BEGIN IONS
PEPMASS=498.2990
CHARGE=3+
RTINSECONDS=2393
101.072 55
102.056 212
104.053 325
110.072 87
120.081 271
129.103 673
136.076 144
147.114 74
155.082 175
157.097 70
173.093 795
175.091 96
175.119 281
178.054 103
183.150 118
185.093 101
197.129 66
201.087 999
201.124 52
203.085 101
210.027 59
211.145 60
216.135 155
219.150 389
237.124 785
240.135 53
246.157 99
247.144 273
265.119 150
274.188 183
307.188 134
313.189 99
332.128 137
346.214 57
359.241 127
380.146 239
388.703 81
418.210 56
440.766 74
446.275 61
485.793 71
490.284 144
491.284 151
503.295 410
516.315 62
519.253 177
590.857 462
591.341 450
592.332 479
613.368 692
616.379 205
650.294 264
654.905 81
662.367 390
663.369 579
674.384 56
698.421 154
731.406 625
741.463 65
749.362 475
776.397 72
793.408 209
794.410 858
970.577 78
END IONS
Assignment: PSKPITQKPLEVR
Confidence: high
Mods: none; Matched intensity: 19%; Measured neutral mass: 1491.875 Da; Peptide ends: one end was not made by the enzyme
Assignments:
175.119 y1
274.188 y2
516.315 y4
613.368 y5
307.188 y5++
741.463 y6
970.577 y8
485.793 y8++
590.857 y10++
654.905 y11++
698.421 y12++
185.093 b2
313.189 b3
157.097 b3++
440.766 b8++
101.072 immonium Q
102.056 immonium E

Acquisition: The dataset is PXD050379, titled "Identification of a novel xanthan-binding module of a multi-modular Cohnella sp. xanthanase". Source species: Cohnella sp. Sample details: strain: 56 VKM B-36720; genome: JAZDQE000000000; material: culture supernatant (secretome); extract: in-gel tryptic digest. The proteins had been digested by trypsin. For these measurements the instrument was Q Exactive HF and fragmentation was done by HCD.